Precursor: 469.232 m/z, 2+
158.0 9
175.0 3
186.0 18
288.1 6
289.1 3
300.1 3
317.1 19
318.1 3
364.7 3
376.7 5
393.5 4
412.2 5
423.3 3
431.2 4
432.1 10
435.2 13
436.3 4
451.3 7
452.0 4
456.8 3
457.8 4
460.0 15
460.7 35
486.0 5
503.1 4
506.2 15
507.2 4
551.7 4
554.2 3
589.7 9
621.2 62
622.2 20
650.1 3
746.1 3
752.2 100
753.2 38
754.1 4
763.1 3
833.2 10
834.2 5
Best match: NAMDAFLR, probability 99%
Modifications: none
Monoisotopic mass: 936.4487 Da
Species: Ceratopteris richardii
Fragment ions:
158.0 a2 or y1-NH3
175.0 y1
186.0 b2
288.1 y2
300.1 b3-NH3
317.1 b3
376.7 y6++
412.2 y7++
432.1 b4
435.2 y3
436.3 y3 iso1
460.7 parent-H2O++
503.1 b5
506.2 y4
507.2 y4 iso1
621.2 y5
622.2 y5 iso1
650.1 b6
752.2 y6
753.2 y6 iso1
763.1 b7

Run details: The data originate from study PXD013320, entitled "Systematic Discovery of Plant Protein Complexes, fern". This one is from Ceratopteris richardii. Sample conditions: run type: fraction series; material: frond extract; extract: native extract, size exclusion chromatography. The protease here was trypsin. The peptides were measured on Orbitrap Fusion. Fragment m/z values are accurate only to about 0.5.